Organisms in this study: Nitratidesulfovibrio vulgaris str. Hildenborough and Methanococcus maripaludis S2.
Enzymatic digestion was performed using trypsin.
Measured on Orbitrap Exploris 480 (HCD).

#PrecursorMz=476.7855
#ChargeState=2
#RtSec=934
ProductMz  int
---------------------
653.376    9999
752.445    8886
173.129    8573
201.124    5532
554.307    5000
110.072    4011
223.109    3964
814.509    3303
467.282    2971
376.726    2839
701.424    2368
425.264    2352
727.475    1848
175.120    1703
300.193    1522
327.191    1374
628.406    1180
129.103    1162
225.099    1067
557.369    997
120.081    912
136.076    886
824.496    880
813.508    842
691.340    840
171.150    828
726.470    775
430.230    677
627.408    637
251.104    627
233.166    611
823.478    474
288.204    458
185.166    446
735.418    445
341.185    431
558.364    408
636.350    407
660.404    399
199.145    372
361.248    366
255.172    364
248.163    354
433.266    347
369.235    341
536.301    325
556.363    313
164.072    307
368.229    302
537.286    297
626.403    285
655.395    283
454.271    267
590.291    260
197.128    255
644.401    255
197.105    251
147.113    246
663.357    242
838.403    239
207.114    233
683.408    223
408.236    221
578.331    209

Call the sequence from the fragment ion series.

The precursor m/z of 476.7855 at charge 2+ translates to a neutral mass of 951.556 Da.

Series: y; read from: C-terminus; start: water plus a proton (19.018):
y1 175.120: +156.102 = R
y2 288.204: +113.084 = L/I
y3 425.264: +137.060 = H
y4 554.307: +129.043 = E
y5 653.376: +99.069 = V
y6 752.445: +99.069 = V
What is left from the last y ion to MH+: 200.12 = a mass that would fit L/I + S, or T + V

b ions: N-terminus first, starting mass one proton (1.007):
b2 201.124: +200.117 = a mass that would fit L/I + S, or T + V
b3 300.193: +99.069 = V

Partial sequence: {200.117}VVEHLR. Any L could be I.

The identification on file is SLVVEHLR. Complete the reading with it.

200.117 = SL (calculated 200.116)
Peptide mass: 951.550 Da (calculated).

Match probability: 0.99
Fragment assignments: y5 (653.376); y6 (752.445); a2 (173.129); b2 (201.124); y4 (554.307); imm(H) (110.072); y6 2+ (376.726); y3 (425.264); y1 (175.120); b3 (300.193); y5 2+ (327.191); internal VV-CO (171.150); y2 (288.204); y6-NH3 (735.418); y5-NH3 (636.350); internal VV (199.145); y7 2+ (433.266); y4-H2O (536.301); y4-NH3 (537.286); y3-NH3 (408.236)